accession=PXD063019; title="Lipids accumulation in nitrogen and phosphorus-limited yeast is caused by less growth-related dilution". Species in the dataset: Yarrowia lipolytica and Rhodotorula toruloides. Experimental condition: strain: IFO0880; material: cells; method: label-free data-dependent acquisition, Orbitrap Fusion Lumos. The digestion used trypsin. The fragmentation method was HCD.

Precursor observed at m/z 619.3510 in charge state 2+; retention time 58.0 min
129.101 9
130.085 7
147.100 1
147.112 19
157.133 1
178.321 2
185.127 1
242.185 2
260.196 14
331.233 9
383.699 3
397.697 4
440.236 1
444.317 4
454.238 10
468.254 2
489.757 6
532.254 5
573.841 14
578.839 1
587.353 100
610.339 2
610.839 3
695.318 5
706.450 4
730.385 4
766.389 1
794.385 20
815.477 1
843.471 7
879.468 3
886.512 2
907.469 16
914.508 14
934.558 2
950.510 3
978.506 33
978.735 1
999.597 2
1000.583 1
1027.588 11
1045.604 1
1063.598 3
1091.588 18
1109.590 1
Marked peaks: 587.353 [p-CH4SO^2], 978.506 [b8], 794.385 [b6], 147.112 [y1], 1091.588 [b9], 907.469 [b7], 260.196 [y2], 914.508 [b8-CH4SO], 1027.588 [b9-CH4SO], 454.238 [b7^2], 129.101 [y1-H2O], 331.233 [y3], 843.471 [b7-CH4SO], 130.085 [y1-NH3], 489.757 [b8^2], 532.254 [b4], 695.318 [b5], 444.317 [y4], 706.450 [y6], 397.697 [b6^2], 730.385 [b6-CH4SO], 1063.598 [a9], 950.510 [a8], 610.839 [p-NH3^2], 879.468 [a7], 934.558 [y8], 242.185 [y2-H2O], 468.254 [b4-CH4SO], 157.133 [int(LA-CO)], 185.127 [int(LA)], 766.389 [a6]
Shortlist:
- M[Oxidation]RLDYVLALK: secure, 99%
Molecular formula: C56H96N14O15S
Theoretical neutral mass: 1236.6900 Da
Mass error: -2.1 ppm
Bonds covered: 7 of 9
Observed mass: 1236.687 Da